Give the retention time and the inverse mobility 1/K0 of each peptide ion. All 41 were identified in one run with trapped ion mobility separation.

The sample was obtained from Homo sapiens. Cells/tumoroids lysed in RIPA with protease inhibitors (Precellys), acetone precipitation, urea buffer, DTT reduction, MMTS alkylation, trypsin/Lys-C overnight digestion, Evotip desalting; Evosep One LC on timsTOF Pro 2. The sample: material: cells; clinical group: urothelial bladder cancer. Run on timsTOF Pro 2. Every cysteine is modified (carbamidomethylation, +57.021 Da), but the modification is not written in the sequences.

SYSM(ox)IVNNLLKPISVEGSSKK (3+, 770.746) RT 33.7 min; 1/K0 = 1.008
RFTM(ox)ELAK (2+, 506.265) RT 9.9 min; 1/K0 = 0.840
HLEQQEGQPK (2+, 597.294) RT 5.2 min; 1/K0 = 0.855
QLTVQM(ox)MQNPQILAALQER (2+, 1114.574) RT 35.8 min; 1/K0 = 1.234
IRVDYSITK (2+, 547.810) RT 16.9 min; 1/K0 = 0.837
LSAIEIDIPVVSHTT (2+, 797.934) RT 37.2 min; 1/K0 = 1.010
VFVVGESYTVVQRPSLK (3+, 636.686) RT 28.9 min; 1/K0 = 0.861
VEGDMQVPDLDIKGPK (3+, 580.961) RT 27.2 min; 1/K0 = 0.833
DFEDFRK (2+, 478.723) RT 15.0 min; 1/K0 = 0.788
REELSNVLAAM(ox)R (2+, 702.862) RT 19.2 min; 1/K0 = 0.932
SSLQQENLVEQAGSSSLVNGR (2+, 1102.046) RT 27.6 min; 1/K0 = 1.217
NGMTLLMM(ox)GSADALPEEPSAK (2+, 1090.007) RT 34.2 min; 1/K0 = 1.183
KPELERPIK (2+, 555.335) RT 8.5 min; 1/K0 = 0.848
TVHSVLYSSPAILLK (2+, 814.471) RT 32.0 min; 1/K0 = 1.059
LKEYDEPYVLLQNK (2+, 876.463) RT 28.1 min; 1/K0 = 1.073
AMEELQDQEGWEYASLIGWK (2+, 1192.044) RT 41.2 min; 1/K0 = 1.228
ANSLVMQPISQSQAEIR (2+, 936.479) RT 27.9 min; 1/K0 = 1.111
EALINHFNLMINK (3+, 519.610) RT 32.5 min; 1/K0 = 0.792
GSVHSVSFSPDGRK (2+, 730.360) RT 10.3 min; 1/K0 = 0.961
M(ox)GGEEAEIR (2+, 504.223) RT 8.3 min; 1/K0 = 0.796
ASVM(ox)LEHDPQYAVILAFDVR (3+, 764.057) RT 38.6 min; 1/K0 = 1.001
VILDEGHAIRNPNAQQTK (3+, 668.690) RT 13.2 min; 1/K0 = 0.854
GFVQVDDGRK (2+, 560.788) RT 11.5 min; 1/K0 = 0.861
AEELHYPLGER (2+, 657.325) RT 18.5 min; 1/K0 = 0.890
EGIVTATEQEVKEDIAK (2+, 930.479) RT 30.6 min; 1/K0 = 1.161
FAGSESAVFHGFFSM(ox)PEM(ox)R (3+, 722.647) RT 33.0 min; 1/K0 = 0.858
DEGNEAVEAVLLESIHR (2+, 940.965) RT 37.8 min; 1/K0 = 1.187
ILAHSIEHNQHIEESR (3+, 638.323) RT 9.4 min; 1/K0 = 0.857
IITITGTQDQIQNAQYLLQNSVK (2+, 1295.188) RT 38.5 min; 1/K0 = 1.240
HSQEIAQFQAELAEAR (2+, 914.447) RT 28.1 min; 1/K0 = 1.072
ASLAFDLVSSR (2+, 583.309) RT 32.6 min; 1/K0 = 0.873
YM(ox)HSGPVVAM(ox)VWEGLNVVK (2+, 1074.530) RT 34.6 min; 1/K0 = 1.174
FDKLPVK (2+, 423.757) RT 13.5 min; 1/K0 = 0.781
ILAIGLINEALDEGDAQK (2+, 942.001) RT 41.7 min; 1/K0 = 1.117
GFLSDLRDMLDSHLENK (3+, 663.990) RT 41.3 min; 1/K0 = 0.890
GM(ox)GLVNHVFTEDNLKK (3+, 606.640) RT 19.6 min; 1/K0 = 0.852
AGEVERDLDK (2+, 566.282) RT 8.1 min; 1/K0 = 0.841
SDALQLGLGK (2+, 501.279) RT 24.9 min; 1/K0 = 0.806
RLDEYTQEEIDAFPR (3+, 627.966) RT 27.9 min; 1/K0 = 0.871
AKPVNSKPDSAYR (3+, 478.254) RT 5.8 min; 1/K0 = 0.758
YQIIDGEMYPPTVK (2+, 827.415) RT 30.0 min; 1/K0 = 1.043